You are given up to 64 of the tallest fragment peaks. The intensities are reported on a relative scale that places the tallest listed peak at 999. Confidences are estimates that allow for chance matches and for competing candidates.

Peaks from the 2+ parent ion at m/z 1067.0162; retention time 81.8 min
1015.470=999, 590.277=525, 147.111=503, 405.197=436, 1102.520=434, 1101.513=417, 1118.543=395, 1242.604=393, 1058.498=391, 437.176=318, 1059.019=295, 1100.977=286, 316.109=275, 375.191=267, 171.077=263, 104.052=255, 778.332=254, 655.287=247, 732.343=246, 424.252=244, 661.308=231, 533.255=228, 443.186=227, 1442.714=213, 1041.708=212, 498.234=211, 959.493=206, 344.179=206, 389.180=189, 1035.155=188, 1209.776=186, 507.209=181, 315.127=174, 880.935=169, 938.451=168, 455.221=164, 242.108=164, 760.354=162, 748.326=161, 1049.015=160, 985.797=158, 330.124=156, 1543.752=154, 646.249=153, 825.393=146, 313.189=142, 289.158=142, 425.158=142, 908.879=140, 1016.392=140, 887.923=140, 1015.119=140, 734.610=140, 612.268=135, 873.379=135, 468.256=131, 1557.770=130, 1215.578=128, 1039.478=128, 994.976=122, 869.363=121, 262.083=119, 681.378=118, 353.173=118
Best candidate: GVTTSMNSLNLPWAAGGAEEK
Est. probability: 99%
Competing matches: none found
PTMs: none
Theoretical neutral mass: 2132.0208 Da
Precursor mass error: -1.4 ppm
Share of listed intensity explained: 47%
Backbone bonds with an ion: 13 of 20
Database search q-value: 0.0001
Species: Haloferax mediterranei
Order taken from the database: G1-T3, S5-N7, N10-L11, G17-A18
Marked peaks:
mz,ion
104.05,immonium M
147.11,y_1
315.13,GGAE internal
405.20,y_3
468.26,LPWA internal
533.26,y_5
590.28,y_6
661.31,y_7
732.34,y_8
778.33,b_8
887.92,y_17^2+
938.45,y_18^2+
1015.47,y_10
1058.50,p-17^2+
1101.51,b_11-17
1102.52,b_11-17 isotope
1118.54,b_11
1215.58,b_12
1242.60,y_12
1442.71,y_14
1543.75,b_15

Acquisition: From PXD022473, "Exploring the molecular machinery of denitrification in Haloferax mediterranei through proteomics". The sample was taken from Haloferax mediterranei ATCC 33500. Recorded for this sample: strain: R-4 (ATCC 33500); material: membrane fraction (detergent micelles); genotype: wild type; treatment: anaerobic with 50 mM nitrate (denitrifying); time: 6 days anaerobic incubation; medium: 20% salt water with 0.5% yeast extract; extract: Triton X-100 solubilised membrane proteins; method: reversed-phase peptide LC, positive ESI QTOF, Auto MS/MS. The proteins were cleaved with trypsin. MS2 fragmentation method: CID.